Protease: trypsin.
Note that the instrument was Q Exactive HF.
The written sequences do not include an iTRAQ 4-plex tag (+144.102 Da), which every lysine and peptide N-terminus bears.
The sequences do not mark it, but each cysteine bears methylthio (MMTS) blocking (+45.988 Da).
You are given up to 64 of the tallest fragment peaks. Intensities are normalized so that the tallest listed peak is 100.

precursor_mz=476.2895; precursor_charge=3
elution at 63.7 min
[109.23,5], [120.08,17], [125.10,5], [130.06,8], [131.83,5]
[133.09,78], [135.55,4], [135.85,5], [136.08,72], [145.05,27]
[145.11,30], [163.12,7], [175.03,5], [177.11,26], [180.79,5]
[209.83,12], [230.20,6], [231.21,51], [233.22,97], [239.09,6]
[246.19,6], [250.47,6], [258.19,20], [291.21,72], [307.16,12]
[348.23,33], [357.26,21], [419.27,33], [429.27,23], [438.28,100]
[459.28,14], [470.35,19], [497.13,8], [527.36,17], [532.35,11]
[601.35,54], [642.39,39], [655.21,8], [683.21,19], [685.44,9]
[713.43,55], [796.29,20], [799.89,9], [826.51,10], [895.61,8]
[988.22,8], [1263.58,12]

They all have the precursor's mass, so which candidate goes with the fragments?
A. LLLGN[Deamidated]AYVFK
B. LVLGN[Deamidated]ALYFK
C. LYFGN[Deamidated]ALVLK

Answer: B

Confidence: very strong, 99%
Peak identities:
438.28 → y2
291.21 → y1
136.08 → immonium Y
713.43 → b6
601.35 → y3
642.39 → b5
145.11 → tag ion
357.26 → b2
258.19 → b1
470.35 → b3
120.08 → immonium F
527.36 → b4
826.51 → b7
685.44 → a6
230.20 → a1